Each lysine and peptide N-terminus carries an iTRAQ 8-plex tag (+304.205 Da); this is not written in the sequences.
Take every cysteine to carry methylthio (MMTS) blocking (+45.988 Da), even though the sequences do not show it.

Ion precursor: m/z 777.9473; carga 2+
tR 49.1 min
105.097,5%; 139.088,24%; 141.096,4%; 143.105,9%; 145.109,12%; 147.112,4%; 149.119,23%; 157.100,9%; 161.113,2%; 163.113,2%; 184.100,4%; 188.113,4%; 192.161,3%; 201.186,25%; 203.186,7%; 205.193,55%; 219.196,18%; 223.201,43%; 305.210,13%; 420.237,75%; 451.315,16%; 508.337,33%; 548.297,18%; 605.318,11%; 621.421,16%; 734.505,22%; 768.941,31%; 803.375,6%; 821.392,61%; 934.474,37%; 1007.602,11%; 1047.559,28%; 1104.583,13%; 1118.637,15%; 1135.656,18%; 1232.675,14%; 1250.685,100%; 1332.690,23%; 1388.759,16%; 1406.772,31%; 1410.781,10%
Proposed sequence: DQGTDLLGK - 99%
Mods: only the fixed ones
Elemental formula: C53[13C]14H115N17[15N]2O22
Backbone bonds with an ion: 7 of 8
Protein match: glutathione transferase (Lalb_Chr15g0081631, A0A6A5PD15)
Residues: 79-87
Order taken from the database: T4-D5
What each peak is: 451.315 y(1) +K | 508.337 y(2) +G | 621.421 y(3) +L | 734.505 y(4) +L | 1007.602 y(7) +GTD | 1135.656 y(8) +Q | 420.237 b(1) +D | 548.297 b(2) +Q | 605.318 b(3) +G | 821.392 b(5) +TD | 934.474 b(6) +L | 1047.559 b(7) +L | 1104.583 b(8) +G | 1118.637 y(8)-NH3 | 803.375 b(5)-H2O | 768.941 precursor-H2O++ | 305.210 whole tag

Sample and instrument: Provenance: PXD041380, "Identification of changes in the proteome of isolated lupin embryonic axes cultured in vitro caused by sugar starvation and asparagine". Species in the dataset: Lupinus albus and Lupinus mutabilis. Recorded for this sample: material: embryonic axes; time: 96 h in vitro culture; medium: Heller medium. Protein digestion was performed with trypsin. Data acquired on Q Exactive.